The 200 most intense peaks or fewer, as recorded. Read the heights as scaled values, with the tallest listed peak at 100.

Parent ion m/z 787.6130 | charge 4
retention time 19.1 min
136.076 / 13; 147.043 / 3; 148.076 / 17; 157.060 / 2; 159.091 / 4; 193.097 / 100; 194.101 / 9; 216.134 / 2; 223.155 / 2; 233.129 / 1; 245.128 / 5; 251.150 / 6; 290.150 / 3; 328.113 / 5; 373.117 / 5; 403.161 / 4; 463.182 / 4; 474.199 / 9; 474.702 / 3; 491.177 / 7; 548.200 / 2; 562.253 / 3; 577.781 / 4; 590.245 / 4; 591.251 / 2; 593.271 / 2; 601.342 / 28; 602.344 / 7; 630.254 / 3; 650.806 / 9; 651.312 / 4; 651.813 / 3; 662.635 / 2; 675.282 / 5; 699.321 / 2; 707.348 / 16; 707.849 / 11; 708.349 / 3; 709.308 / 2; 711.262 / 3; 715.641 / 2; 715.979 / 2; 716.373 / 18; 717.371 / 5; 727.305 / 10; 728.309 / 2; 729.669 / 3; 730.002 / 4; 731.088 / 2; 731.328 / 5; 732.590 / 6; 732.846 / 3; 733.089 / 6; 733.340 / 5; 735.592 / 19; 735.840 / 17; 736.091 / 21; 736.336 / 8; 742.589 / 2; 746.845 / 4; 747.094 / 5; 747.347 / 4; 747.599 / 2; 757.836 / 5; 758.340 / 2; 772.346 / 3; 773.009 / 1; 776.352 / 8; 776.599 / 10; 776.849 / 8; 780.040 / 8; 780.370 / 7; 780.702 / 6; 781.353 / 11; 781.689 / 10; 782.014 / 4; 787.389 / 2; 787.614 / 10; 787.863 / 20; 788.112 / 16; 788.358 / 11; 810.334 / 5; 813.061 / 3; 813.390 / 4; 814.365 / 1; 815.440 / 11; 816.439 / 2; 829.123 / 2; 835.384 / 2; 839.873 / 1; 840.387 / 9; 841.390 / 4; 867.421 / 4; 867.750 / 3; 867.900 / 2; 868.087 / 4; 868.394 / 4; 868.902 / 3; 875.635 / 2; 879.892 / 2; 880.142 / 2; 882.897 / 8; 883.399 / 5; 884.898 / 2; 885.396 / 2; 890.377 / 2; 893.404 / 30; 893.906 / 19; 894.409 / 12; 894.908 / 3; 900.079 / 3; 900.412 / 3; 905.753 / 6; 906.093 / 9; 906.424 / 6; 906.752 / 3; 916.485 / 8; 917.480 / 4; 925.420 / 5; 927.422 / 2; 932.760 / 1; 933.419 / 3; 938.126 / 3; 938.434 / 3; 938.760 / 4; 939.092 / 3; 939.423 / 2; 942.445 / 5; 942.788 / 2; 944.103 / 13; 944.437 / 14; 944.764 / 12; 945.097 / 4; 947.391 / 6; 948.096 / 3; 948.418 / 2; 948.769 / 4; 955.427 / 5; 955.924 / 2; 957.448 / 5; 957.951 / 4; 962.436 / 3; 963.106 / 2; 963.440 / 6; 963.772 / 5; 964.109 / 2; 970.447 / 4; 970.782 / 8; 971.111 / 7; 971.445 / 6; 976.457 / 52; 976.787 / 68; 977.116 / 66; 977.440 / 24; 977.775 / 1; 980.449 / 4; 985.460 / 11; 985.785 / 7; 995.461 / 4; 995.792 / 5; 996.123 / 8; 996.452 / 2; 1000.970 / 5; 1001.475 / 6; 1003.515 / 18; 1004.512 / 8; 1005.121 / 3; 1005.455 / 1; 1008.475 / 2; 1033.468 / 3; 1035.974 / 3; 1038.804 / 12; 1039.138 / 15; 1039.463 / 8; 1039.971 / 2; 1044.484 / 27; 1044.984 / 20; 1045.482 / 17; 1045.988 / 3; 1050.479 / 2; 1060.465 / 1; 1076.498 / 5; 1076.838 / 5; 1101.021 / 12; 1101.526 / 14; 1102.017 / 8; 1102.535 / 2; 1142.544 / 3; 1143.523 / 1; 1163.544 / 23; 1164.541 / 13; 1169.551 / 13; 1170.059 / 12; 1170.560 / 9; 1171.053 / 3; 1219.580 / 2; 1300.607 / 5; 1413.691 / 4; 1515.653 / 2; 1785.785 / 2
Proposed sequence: (+57.02)-YPDDYVHISSKPC(+57.02)DLHC(+57.02)STVDGQRQL (about even, 50%); YPD(+57.02)DYVHISSKPC(+57.02)DLHC(+57.02)STVDGQRQL (less likely, 10%); YPDD(+57.02)YVHISSKPC(+57.02)DLHC(+57.02)STVDGQRQL (less likely, 10%)
These differ only in where the modification sits.
Interpreted peaks (best match):
y5	601.342
y6	716.373
y7	815.440
y8	916.485
y9	1003.515
y10	1163.544
y11	1300.607
y11(2+)	650.806
y12	1413.691
y12(2+)	707.348
y15	1785.785
y15(2+)	893.404
y16(2+)	957.448
y17(2+)	1000.970
y18(2+)	1044.484
y19(2+)	1101.021
y20(2+)	1169.551
y20(3+)	780.040
y21(3+)	813.061
y22(3+)	867.421
y23(3+)	905.753
y24(3+)	944.103
y25(3+)	976.457
y25(4+)	732.590
b4	548.200
b5	711.262
b6	810.334
b7	947.391
b7(2+)	474.199
b8	1060.465
b17(3+)	715.641
b24(3+)	963.440
y15-NH3(2+)	884.898
y18-NH3(2+)	1035.974
a1	193.097
a2	290.150
precursor(4+)	787.614
int(SK)	216.134
int(HI-CO)	223.155
int(HI)	251.150
int(PDD)	328.113
int(PC(+57.02)D)	373.117
int(PDDY)	491.177
int(PDDYV)	590.245
int(PDDYVH)	727.305
imm Y	136.076
a1 isotope	194.101
b7(2+) isotope	474.702
int(PDDYV) isotope	591.251
y5 isotope	602.344
y11(2+) isotope	651.312
y11(2+) 2nd isotope	651.813
y12(2+) isotope	707.849
y12(2+) 2nd isotope	708.349
b17(3+) isotope	715.979
y6 isotope	717.371
int(PDDYVH) isotope	728.309
y25(4+) isotope	732.846
y20(3+) isotope	780.370
y20(3+) 2nd isotope	780.702
precursor(4+) isotope	787.863
precursor(4+) 2nd isotope	788.112
precursor(4+) 3rd isotope	788.358
y21(3+) isotope	813.390
y7 isotope	816.439
y22(3+) isotope	867.750
y22(3+) 2nd isotope	868.087
y15-NH3(2+) isotope	885.396
y15(2+) isotope	893.906
y15(2+) 2nd isotope	894.409
y15(2+) 3rd isotope	894.908
y23(3+) isotope	906.093
y23(3+) 2nd isotope	906.424
y23(3+) 3rd isotope	906.752
y8 isotope	917.480
y24(3+) isotope	944.437
y24(3+) 2nd isotope	944.764
y24(3+) 3rd isotope	945.097
y16(2+) isotope	957.951
b24(3+) isotope	963.772
b24(3+) 2nd isotope	964.109
y25(3+) isotope	976.787
y25(3+) 2nd isotope	977.116
y17(2+) isotope	1001.475
y9 isotope	1004.512
y18(2+) isotope	1044.984
y18(2+) 2nd isotope	1045.482
y18(2+) 3rd isotope	1045.988
y19(2+) isotope	1101.526
y19(2+) 2nd isotope	1102.017
y10 isotope	1164.541
y20(2+) isotope	1170.059
y20(2+) 2nd isotope	1170.560
y20(2+) 3rd isotope	1171.053

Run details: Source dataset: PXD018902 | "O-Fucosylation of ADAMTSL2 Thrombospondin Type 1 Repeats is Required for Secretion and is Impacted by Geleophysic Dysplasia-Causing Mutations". The sample was prepared from Mus musculus. Ni-NTA-purified ADAMTSL2-Myc-6xHis denatured in urea, reduced with TCEP, alkylated with iodoacetamide, digested with trypsin or chymotrypsin, ZipTip desalted; nano-LC C18 30 min gradient, Q Exactive positive mode, top-10 HCD data-dependent MS/MS. Recorded for this sample: strain: HEK293T (expression host); material: purified recombinant ADAMTSL2-Myc-6xHis protein. Digestion of the proteins employed chymotrypsin. Precursors were fragmented using HCD; instrument: Q Exactive.